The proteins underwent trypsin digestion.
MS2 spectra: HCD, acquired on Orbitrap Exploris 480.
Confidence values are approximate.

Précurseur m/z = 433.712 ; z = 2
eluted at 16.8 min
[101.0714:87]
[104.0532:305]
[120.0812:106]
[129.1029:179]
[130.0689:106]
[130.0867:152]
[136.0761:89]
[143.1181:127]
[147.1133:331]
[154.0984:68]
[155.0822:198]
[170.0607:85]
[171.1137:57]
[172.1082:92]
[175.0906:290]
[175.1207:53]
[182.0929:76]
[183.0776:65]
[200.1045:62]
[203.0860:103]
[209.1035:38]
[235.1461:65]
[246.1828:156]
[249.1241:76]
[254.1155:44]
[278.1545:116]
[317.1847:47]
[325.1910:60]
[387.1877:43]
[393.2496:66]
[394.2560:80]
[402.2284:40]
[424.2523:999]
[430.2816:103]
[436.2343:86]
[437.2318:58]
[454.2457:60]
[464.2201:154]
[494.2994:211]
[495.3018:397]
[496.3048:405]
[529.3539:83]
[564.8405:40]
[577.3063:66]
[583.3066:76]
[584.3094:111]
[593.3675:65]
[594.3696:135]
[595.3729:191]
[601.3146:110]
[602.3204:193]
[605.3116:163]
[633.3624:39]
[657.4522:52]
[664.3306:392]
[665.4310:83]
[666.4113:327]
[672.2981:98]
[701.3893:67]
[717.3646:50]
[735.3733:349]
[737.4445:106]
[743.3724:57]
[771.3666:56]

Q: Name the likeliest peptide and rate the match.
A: MASLGEMK
Match confidence: 99%

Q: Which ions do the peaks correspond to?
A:
104.0532  M immonium
129.1029  y1-H2O
130.0867  y1-NH3
147.1133  y1
175.0906  a2
203.0860  b2
278.1545  y2
387.1877  int SLGE
464.2201  y4
577.3063  y5
664.3306  y6
717.3646  y7-H2O
735.3733  y7